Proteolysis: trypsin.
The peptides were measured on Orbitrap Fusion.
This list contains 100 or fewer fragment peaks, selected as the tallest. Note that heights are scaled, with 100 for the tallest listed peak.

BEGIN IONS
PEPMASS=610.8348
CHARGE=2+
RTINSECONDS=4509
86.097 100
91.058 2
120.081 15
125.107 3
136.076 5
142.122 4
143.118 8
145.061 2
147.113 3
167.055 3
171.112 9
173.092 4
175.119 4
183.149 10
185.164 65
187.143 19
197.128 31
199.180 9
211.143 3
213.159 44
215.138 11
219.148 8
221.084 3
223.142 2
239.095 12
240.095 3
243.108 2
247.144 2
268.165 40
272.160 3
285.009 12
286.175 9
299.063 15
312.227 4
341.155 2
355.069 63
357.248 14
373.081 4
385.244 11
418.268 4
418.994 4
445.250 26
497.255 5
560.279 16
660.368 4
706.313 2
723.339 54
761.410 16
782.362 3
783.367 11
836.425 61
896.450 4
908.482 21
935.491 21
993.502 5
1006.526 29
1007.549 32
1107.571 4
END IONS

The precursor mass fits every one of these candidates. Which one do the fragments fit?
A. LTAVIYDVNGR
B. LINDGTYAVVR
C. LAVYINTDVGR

A = LTAVIYDVNGR. b and y ions matched: 11 for A, 2 for B and 2 for C.

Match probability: 99%
Peak assignments: 86.097 (immonium L/I), 136.076 (immonium Y), 143.118 (internal-AV-CO), 171.112 (internal-AV), 173.092 (internal-TA), 175.119 (y1), 187.143 (a2), 197.128 (b2-H2O), 215.138 (b2), 268.165 (b3-H2O), 272.160 (internal-TAV), 286.175 (b3), 357.248 (a4), 385.244 (b4), 445.250 (y4), 560.279 (y5), 706.313 (y6-NH3), 723.339 (y6), 836.425 (y7), 935.491 (y8), 1006.526 (y9), 1107.571 (y10)
Looks chimeric with: IVVFTNQGTIK, charge 2, m/z 610.36; its peaks: 147.113 (y1), 213.159 (b2), 312.227 (b3), 418.268 (y4), 660.368 (y6), 761.410 (y7), 908.482 (y8), 1007.549 (y9)